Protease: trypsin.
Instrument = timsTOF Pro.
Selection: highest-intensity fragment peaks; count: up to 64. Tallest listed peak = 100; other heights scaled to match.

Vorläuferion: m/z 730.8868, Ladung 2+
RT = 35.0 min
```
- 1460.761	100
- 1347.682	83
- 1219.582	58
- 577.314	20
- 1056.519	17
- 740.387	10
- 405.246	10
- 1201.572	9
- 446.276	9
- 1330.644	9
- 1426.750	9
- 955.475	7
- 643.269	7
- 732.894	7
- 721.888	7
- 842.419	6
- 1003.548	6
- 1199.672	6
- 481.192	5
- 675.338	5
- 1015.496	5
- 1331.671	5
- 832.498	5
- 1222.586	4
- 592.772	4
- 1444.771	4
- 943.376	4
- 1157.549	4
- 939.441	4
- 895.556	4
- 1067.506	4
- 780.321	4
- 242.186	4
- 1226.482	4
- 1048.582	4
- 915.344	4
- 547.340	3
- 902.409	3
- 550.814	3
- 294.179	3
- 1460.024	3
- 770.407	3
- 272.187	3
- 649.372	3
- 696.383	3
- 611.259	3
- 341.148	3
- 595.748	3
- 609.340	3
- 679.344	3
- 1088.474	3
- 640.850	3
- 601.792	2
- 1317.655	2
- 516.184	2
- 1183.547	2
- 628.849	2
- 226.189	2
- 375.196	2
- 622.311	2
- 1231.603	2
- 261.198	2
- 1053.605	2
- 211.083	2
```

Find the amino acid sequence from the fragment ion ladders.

The precursor at m/z 730.8868, charge 2+, has a neutral mass of 1459.759 Da.

y series, C-terminal residue first, counted from water plus a proton (19.018):
y 446.276: +427.258 = an unresolved gap
y 577.314: +131.038 = M
y 740.387: +163.073 = Y
y 955.475: +215.088 = maybe N + T, or Q + S; order not shown
y 1056.519: +101.044 = T
y 1219.582: +163.063 = Y
y 1347.682: +128.100 = K
End of the y ladder to MH+: 113.08 = L/I

b series (read from the N-terminus; start 1.007, a proton):
b2 242.186: +241.179 = maybe K + L/I; order not shown
b3 405.246: +163.060 = Y
b 1015.496: +610.250 = an unresolved gap
b 1201.572: +186.076 = W
Spacing between the final b ion and MH+ minus water: 241.18 = maybe K + L/I; order not shown

So far the sequence reads LKYT[215.088 Da]YMW[241.18 Da], with masses in place of the unread parts. L stands for leucine or isoleucine, which have the same mass.

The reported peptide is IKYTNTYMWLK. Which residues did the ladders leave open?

- NT: calculated 215.091, observed 215.088
- LK: calculated 241.179, observed 241.18
Its calculated mass is 1459.753 Da, and the precursor gives 1459.759.

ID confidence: 0.99
Peak annotations: y3+ = 446.276; y4+ = 577.314; y5+ = 740.387; y7+ = 955.475; y8+ = 1056.519; y9+ = 1219.582; y10+ = 1347.682; b2+ = 242.186; b3+ = 405.246; b8+ = 1015.496; b9+ = 1201.572; y9-NH3++ = 601.792; y10-NH3+ = 1330.644; b9-H2O+ = 1183.547; b9-NH3++ = 592.772; p-H2O++ = 721.888; p+ = 1460.761; int YMW = 481.192